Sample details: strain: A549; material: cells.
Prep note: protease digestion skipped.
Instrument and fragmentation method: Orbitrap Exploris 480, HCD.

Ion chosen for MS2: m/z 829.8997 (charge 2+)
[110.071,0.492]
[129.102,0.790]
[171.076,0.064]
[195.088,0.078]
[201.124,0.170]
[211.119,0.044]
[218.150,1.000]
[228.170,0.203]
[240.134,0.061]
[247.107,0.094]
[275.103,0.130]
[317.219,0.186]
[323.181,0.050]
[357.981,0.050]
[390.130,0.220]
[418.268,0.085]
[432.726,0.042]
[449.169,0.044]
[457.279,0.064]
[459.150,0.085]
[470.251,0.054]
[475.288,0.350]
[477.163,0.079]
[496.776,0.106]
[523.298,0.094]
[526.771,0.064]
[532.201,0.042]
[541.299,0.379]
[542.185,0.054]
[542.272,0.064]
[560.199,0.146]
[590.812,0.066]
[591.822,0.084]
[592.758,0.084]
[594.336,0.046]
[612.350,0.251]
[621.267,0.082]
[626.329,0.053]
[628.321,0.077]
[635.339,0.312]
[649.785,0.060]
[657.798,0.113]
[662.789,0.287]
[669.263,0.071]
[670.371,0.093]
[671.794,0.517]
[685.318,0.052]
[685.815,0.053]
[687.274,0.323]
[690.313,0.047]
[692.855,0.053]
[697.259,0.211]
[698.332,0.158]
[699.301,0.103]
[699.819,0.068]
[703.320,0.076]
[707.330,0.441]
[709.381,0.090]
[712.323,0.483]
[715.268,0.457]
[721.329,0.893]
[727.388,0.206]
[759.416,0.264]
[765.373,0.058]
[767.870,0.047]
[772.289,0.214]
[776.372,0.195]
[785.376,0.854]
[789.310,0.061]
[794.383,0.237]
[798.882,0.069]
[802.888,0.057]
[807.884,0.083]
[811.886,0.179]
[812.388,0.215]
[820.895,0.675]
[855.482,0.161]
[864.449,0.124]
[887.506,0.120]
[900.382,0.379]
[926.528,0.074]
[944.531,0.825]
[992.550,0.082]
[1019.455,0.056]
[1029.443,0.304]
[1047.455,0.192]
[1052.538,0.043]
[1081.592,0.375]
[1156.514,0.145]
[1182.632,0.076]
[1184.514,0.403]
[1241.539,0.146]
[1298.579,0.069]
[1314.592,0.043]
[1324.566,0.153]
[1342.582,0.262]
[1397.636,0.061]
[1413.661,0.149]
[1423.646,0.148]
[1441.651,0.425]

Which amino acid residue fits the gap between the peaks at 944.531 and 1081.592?
The residue mass of histidine (H) is 137.059, which matches the gap of 137.061.

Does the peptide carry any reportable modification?
Affirmative: cyclisation to pyroglutamate on the N-terminus.

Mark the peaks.
218.150 (y2), 317.219 (y3), 418.268 (y4), 475.288 (y5), 612.350 (y6), 759.416 (y7), 887.506 (y8), 944.531 (y9), 1081.592 (y10), 541.299 (y10 2+), 1182.632 (y11), 591.822 (y11 2+), 635.339 (y12 2+), 692.855 (y13 2+), 275.103 (b2), 390.130 (b3), 477.163 (b4), 715.268 (b6), 772.289 (b7), 900.382 (b8), 1047.455 (b9), 1184.514 (b10), 592.758 (b10 2+), 1241.539 (b11), 621.267 (b11 2+), 1342.582 (b12), 671.794 (b12 2+), 1441.651 (b13), 721.329 (b13 2+), 785.376 (b14 2+), 201.124 (y2-NH3), 457.279 (y5-H2O), 594.336 (y6-H2O), 926.528 (y9-H2O), 626.329 (y12-H2O 2+), 765.373 (y14-H2O 2+), 459.150 (b4-H2O), 560.199 (b5-H2O), 697.259 (b6-H2O), 1029.443 (b9-H2O), 1324.566 (b12-H2O), 662.789 (b12-H2O 2+), 1423.646 (b13-H2O), 712.323 (b13-H2O 2+), 776.372 (b14-H2O 2+), 247.107 (a2), 449.169 (a4), 687.274 (a6), 1019.455 (a9), 1156.514 (a10), 1314.592 (a12), 1413.661 (a13), 820.895 (precursor-H2O 2+), 195.088 (internal HG), 228.170 (internal VK), 323.181 (internal HGK), 470.251 (internal HGKF), 110.071 (immonium H)

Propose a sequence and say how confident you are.
[Gln->pyro-Glu]-QYDSTHGKFHGTVKA
Probability: 99%

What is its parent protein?
Glyceraldehyde-3-phosphate dehydrogenase (GAPDH, P04406, Homo sapiens), residues 48 to 62.

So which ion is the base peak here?
Peak at m/z 218.150, assigned y2: the last 2 residues (KA), charge 1+.

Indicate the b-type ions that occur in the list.
b2, b3, b4, b6, b7, b8, b9, b10, b11, b12, b13 and b14.